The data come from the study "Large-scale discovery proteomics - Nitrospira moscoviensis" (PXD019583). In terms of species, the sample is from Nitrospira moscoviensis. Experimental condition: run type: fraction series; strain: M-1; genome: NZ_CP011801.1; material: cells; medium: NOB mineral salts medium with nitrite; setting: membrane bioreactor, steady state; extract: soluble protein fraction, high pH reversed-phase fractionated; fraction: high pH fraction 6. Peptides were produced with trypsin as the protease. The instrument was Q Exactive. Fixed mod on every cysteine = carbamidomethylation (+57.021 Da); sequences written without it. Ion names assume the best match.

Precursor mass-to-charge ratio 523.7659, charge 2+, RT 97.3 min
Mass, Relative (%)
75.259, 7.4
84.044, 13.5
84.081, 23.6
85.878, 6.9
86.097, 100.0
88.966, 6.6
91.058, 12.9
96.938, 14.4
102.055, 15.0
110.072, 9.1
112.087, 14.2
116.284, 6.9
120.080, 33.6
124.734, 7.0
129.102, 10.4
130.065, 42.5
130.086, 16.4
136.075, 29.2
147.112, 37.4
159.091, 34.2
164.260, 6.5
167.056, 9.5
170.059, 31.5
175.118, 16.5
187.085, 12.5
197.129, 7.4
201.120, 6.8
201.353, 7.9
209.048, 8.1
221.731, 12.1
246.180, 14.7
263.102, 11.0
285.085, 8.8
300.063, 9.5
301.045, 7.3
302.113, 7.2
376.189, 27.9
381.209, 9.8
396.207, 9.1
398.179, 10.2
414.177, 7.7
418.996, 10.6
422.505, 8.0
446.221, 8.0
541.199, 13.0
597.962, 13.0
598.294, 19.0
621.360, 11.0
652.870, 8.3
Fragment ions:
y1: 147.112
y2: 246.180
y5: 621.360
b5: 541.199
y1-H2O: 129.102
y1-NH3: 130.086
a1: 84.044
int. DFL: 376.189
imm(K-NH3): 84.081
imm(L/I): 86.097
imm(F): 120.080
imm(W): 159.091
Leading candidate: (-17.03)-QGAWDFLVK
Match confidence: high, 95%
Molecular formula: C51H71N11O13 | Calculated mass: 1045.5233 Da | Error: -5.8 ppm | Cleavages seen: 4 of 8 | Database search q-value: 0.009 | Residues the ladder does not order: Q1-W4, F6-L7